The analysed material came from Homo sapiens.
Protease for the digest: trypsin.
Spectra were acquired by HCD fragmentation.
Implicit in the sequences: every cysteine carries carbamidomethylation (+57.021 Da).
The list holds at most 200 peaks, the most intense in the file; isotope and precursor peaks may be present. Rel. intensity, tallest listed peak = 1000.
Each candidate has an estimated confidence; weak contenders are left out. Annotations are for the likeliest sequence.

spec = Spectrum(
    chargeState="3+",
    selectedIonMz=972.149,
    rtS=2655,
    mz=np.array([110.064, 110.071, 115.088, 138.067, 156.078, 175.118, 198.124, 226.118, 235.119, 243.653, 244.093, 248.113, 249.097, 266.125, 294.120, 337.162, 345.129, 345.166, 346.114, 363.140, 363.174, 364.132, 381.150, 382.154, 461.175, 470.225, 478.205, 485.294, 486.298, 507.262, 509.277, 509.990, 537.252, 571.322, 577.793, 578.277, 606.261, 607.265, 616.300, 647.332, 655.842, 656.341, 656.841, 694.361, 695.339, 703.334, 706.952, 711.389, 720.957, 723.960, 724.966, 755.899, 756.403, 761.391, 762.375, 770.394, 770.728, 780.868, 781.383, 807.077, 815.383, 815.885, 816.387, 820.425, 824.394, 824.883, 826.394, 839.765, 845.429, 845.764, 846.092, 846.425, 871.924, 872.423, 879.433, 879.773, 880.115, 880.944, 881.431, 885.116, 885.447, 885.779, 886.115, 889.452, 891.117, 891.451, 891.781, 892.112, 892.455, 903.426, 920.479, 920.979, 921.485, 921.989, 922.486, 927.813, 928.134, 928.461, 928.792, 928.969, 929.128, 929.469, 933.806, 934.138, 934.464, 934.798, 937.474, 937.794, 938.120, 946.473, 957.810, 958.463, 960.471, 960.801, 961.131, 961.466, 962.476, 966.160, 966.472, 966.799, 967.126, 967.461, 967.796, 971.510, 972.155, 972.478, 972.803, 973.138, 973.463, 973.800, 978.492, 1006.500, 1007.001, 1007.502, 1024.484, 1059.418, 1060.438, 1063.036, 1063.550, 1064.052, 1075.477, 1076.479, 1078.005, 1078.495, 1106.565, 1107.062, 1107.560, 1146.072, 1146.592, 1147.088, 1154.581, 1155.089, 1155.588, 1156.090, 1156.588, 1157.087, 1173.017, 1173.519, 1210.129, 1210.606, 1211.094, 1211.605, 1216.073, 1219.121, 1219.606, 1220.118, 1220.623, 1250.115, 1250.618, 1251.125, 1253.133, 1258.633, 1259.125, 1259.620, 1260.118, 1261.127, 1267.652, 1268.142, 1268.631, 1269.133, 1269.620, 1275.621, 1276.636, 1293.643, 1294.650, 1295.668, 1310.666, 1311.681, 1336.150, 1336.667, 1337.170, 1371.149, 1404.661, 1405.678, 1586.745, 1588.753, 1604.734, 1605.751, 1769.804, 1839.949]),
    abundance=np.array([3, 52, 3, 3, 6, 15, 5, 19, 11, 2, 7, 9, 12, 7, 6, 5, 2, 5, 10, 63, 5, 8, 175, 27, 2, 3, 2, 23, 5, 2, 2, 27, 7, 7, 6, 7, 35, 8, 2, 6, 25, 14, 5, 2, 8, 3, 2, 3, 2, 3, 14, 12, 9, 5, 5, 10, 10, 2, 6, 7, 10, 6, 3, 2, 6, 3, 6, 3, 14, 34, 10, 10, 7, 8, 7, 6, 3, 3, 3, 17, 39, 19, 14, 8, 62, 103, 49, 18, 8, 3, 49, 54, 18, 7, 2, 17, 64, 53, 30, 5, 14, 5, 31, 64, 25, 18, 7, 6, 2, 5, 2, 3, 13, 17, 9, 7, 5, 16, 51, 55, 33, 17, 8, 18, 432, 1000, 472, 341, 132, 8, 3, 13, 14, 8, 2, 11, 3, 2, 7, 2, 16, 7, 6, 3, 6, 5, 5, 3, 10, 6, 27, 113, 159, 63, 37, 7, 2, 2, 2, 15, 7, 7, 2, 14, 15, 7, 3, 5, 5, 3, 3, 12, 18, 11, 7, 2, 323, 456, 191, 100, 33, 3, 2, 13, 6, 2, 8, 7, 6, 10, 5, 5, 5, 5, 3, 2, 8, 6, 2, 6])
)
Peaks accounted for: 110.071 H immonium, 175.118 y1, 198.124 int PQ-CO, 226.118 int PQ, 235.119 int HP, 244.093 b2, 266.125 int QH, 363.140 b3-H2O, 363.174 int QHP, 381.150 b3, 382.154 b3 iso1, 461.175 b4-NH3, 470.225 int PSLGD, 478.205 b4, 485.294 y4, 486.298 y4 iso1, 507.262 y9++, 606.261 b5, 607.265 b5 iso1, 647.332 y12-NH3++, 655.842 y12++, 656.341 y12++ iso1, 656.841 y12++ iso2, 694.361 y6-NH3, 711.389 y6, 755.899 y14++, 756.403 y14++ iso1, 781.383 y7-NH3, 820.425 y15++, 845.429 y24+++, 845.764 y24+++ iso1, 846.092 y24+++ iso2, 846.425 y24+++ iso3, 891.117 y25+++, 891.451 y25+++ iso1, 891.781 y25+++ iso2, 892.112 y25+++ iso3, 903.426 b8, 920.479 y17++, 920.979 y17++ iso1, 921.485 y17++ iso2, 921.989 y17++ iso3, 933.806 y26+++, 934.138 y26+++ iso1, 934.464 y26+++ iso2, 934.798 y26+++ iso3, 966.472 precursor-NH3+++, 966.799 precursor-NH3+++ iso1, 967.126 precursor-NH3+++ iso2, 967.461 precursor-NH3+++ iso3, 1006.500 y19++, 1007.001 y19++ iso1, 1007.502 y19++ iso2, 1063.036 y20++, 1075.477 b10, 1076.479 b10 iso1, 1106.565 y21++, 1107.062 y21++ iso1, 1107.560 y21++ iso2, 1146.072 y22-H2O++, 1155.089 y22++, 1155.588 y22++ iso1, 1156.090 y22++ iso2, 1156.588 y22++ iso3, 1210.606 y23-NH3++, 1219.121 y23++, 1258.633 y24-H2O++, 1259.125 y24-H2O++ iso1, 1259.620 y24-H2O++ iso2, 1260.118 y24-H2O++ iso3, 1267.652 y24++, 1293.643 y12-NH3, 1294.650 y12-NH3 iso1, 1310.666 y12, 1586.745 b15-H2O, 1604.734 b15, 1839.949 y17
Top candidate: DQHPQPSLGDSLESIPSLSQSPEPGRR
Probability correct: 90%
Formula: C122H196N38O45; Matched intensity: 35%; Backbone bonds with an ion: 16 of 26; Protein: Reticulon-2 (RTN2, O75298); Precursor neutral mass: 2913.425 Da; Residues whose order the peaks leave open: G9-D10, S11-L12, S14-I15, P16-L18, S19-S21, P22-E23, P24-R26